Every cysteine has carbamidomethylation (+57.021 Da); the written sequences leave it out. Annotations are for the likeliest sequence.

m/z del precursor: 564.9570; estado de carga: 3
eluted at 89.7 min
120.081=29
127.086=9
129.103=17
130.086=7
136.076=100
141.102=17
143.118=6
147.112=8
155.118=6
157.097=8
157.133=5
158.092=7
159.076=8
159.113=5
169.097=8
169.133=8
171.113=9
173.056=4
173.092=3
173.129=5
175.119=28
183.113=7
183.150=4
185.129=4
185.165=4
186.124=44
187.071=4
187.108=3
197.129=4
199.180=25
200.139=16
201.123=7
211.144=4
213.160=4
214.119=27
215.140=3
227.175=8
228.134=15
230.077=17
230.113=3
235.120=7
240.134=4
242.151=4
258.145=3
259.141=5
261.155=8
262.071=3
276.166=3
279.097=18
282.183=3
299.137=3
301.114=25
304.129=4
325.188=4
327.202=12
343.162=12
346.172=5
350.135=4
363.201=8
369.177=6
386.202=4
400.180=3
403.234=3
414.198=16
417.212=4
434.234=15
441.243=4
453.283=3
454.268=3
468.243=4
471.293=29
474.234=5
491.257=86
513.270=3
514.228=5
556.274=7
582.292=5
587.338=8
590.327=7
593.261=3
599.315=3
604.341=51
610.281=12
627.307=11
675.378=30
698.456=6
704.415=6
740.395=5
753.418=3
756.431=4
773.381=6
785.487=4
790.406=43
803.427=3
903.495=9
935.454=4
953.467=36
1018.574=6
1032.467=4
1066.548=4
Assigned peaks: {"y(1) +R": 175.119, "y(2) +T": 276.166, "y(3) +S": 363.201, "y(4) +A": 434.234, "y(5) +G": 491.257, "y(6) +L": 604.341, "y(7) +A": 675.378, "y(8) +N[Deamidated]": 790.406, "y(9) +Y": 953.467, "y(10) +I": 1066.548, "b(2) +NV": 214.119, "b(3) +I": 327.202, "b(4) +N": 441.243, "b(5) +D": 556.274, "b(6) +A": 627.307, "b(7) +I": 740.395, "y(1)-NH3": 158.092, "y(2)-NH3": 259.141, "y(3)-NH3": 346.172, "y(4)-NH3": 417.212, "y(5)-NH3": 474.234, "y(8)-NH3": 773.381, "y(9)-H2O": 935.454, "b(6)-NH3": 610.281, "a(2)": 186.124, "a(6)": 599.315, "int(LG-CO)": 143.118, "int(AI-CO)": 157.133, "int(AS)": 159.076, "int(LG)": 171.113, "int(AI)": 185.129, "int(VI-CO)": 185.165, "int(DA)": 187.071, "int(IN-CO)": 200.139, "int(VI)": 213.160, "int(IN)": 228.134, "int(ND)": 230.077, "int(ALG)": 242.151, "int(YN[Deamidated])": 279.097, "int(NDA)": 301.114, "int(IND)": 343.162, "int(YN[Deamidated]A)": 350.135, "int(INDA)": 414.198, "Imm-Y": 136.076}
Best candidate: NVINDAIYN[Deamidated]ALGASTR 0.99
Modifications: deamidation on N9
Elemental formula: C72H117N21O26
Mass error: +0.8 ppm
Bond coverage: 14 of 15
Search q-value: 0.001
Residues the ladder does not order: N1-V2

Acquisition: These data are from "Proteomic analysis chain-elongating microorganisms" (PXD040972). Proteolysis: trypsin. Fragment spectra were generated by HCD and measured on Q Exactive.